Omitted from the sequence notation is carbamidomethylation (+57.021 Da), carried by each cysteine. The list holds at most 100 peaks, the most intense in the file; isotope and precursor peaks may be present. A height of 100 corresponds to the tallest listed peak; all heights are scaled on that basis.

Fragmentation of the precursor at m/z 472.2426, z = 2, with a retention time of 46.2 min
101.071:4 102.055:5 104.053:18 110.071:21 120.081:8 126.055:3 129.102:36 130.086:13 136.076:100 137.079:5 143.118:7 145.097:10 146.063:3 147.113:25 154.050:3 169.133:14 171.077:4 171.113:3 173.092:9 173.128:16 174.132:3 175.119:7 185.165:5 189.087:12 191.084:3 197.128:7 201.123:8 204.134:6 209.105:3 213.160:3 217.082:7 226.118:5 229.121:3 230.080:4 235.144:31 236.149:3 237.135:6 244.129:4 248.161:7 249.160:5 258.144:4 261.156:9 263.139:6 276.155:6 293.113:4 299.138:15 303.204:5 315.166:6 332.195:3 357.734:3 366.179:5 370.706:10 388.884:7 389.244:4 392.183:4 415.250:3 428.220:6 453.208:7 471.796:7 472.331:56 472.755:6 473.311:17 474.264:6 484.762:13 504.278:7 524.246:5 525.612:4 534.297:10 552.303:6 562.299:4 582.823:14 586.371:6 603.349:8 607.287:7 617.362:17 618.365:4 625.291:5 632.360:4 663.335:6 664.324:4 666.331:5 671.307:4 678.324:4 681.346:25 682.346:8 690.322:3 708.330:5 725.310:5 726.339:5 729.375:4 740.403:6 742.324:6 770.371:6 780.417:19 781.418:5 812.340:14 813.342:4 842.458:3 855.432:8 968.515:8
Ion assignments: 147.113 y1; 276.155 y2; 389.244 y3; 552.303 y4; 681.346 y5; 780.417 y6; 263.139 b2; 392.183 b3; 129.102 y1-H2O; 130.086 y1-NH3; 258.144 y2-H2O; 534.297 y4-H2O; 663.335 y5-H2O; 664.324 y5-NH3; 235.144 a2; 102.055 imm(E); 136.076 imm(Y); 137.079 imm(Y) iso1; 236.149 a2 iso1; 682.346 y5 iso1; 781.418 y6 iso1
Candidate peptides:
* YVEYIEK (99%)
PTMs: none
Calculated monoisotopic mass: 942.4698 Da
Intensity explained: 36%
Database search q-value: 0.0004
Neutral mass: 942.471 Da

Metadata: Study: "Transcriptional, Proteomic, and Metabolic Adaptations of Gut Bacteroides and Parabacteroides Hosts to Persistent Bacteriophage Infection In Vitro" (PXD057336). enzyme=trypsin. Instrument: Orbitrap Exploris 480 (fragmentation by HCD).